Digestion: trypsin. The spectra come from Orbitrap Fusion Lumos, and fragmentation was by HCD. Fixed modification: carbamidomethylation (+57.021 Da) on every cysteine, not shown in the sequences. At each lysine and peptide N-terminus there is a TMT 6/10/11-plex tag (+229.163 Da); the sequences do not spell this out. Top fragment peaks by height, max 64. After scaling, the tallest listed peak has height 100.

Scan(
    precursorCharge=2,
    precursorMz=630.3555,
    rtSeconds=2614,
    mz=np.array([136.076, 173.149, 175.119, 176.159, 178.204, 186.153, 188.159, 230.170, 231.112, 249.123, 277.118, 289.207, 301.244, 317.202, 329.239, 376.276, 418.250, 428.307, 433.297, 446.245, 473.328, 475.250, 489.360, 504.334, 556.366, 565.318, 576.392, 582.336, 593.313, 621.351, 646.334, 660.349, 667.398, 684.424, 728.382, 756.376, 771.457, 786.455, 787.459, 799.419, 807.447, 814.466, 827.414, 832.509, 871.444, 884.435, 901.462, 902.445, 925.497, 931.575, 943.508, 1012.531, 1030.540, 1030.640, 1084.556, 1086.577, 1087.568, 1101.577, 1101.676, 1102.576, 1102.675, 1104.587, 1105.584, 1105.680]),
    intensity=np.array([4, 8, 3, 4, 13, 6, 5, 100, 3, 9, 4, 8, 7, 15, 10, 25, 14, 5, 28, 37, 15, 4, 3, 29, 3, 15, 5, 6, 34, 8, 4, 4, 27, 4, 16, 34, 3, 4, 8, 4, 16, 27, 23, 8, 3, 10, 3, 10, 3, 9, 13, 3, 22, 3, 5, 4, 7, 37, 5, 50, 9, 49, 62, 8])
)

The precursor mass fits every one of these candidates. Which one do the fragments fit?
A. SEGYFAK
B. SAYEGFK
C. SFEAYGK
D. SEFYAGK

SEFYAGK, labeled D. Matches among the b and y ions: 6 for A, 4 for B, 8 for C and 12 for D.

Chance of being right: 0.99
What each peak is: 376.276: y1 +K | 433.297: y2 +G | 504.334: y3 +A | 667.398: y4 +Y | 814.466: y5 +F | 943.508: y6 +E | 317.202: b1 +S | 446.245: b2 +E | 593.313: b3 +F | 756.376: b4 +Y | 827.414: b5 +A | 884.435: b6 +G | 925.497: y6-H2O | 289.207: a1 | 418.250: a2 | 565.318: a3 | 728.382: a4 | 799.419: a5 | 621.351: parent-H2O++ | 136.076: immonium Y | 230.170: cleaved tag